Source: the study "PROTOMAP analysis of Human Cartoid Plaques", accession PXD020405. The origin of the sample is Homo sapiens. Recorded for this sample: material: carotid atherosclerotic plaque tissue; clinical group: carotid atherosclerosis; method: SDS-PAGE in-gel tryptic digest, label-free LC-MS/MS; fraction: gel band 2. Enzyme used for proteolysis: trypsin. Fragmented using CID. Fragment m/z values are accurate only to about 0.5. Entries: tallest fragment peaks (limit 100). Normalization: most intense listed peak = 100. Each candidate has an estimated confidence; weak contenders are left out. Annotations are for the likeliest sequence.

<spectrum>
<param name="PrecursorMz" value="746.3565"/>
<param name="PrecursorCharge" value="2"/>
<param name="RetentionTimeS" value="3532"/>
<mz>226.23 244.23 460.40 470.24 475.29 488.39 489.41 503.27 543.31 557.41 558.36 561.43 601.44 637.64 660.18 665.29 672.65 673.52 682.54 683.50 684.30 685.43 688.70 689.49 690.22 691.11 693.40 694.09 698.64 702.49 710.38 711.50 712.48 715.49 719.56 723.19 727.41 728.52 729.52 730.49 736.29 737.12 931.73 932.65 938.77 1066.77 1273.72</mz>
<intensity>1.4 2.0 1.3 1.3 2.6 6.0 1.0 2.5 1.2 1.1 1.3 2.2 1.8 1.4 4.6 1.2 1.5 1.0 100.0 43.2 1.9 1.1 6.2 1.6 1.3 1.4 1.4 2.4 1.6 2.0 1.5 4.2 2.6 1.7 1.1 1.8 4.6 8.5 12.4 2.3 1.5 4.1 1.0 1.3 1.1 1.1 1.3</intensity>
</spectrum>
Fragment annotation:
* 688.70 = y12++
* 660.18 = y11++
* 702.49 = y6
Proposed peptide: DGHDQ(deam)HVLELEAK
How sure: uncertain, 40%
Could also be: DGHDQHVLELEAK via the M+1 peak, outside chance, 25%; something else, outside chance, 35%
Either deamidation, or the instrument picked a heavier isotope.